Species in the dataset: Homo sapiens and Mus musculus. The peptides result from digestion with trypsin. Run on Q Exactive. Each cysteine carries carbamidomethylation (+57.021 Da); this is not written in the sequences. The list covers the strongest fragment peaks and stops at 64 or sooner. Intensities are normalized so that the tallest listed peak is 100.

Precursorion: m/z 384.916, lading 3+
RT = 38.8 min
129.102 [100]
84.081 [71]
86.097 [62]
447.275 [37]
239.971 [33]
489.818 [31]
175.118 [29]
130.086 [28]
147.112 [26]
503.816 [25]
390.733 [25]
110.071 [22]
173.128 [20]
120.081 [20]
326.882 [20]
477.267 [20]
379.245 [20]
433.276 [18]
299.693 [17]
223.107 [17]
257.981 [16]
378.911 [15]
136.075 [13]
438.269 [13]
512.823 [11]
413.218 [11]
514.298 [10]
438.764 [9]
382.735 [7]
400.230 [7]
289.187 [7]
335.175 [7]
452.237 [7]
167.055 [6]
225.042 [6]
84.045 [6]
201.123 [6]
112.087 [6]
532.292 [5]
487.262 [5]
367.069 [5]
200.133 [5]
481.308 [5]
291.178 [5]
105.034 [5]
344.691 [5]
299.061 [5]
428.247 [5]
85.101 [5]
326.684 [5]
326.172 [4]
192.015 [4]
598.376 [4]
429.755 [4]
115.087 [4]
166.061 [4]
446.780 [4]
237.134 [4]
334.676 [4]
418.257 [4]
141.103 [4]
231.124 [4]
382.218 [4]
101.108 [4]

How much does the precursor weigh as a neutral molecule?
The calculation (m/z − 1.00728) × 3 returns 1151.726 Da.

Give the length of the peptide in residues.
9 residues long.

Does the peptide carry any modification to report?
Modifications to report: none.

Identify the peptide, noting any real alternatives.
RRNPQKLIK (confidence 0.95)

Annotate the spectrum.
84.045 (imm Q-NH3), 84.081 (imm K-NH3), 86.097 (imm L/I), 101.108 (imm K), 112.087 (imm R-NH3), 129.102 (y1-H2O), 130.086 (y1-NH3), 147.112 (y1), 326.684 (b5 2+), 378.911 (precursor-H2O 3+), 379.245 (precursor-H2O 3+ isotope), 382.218 (b6-NH3 2+), 390.733 (b6 2+), 438.269 (b7-H2O 2+), 438.764 (b7-NH3 2+), 447.275 (b7 2+), 503.816 (b8 2+)

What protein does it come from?
Large ribosomal subunit protein bL32m (MRPL32, Q9BYC8, Homo sapiens), residues 94 to 102; number of other genes with the same peptide: 1.

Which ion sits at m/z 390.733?
The peak at m/z 390.733 comes from b6 2+, that is, the first 6 residues (RRNPQK), charge 2+.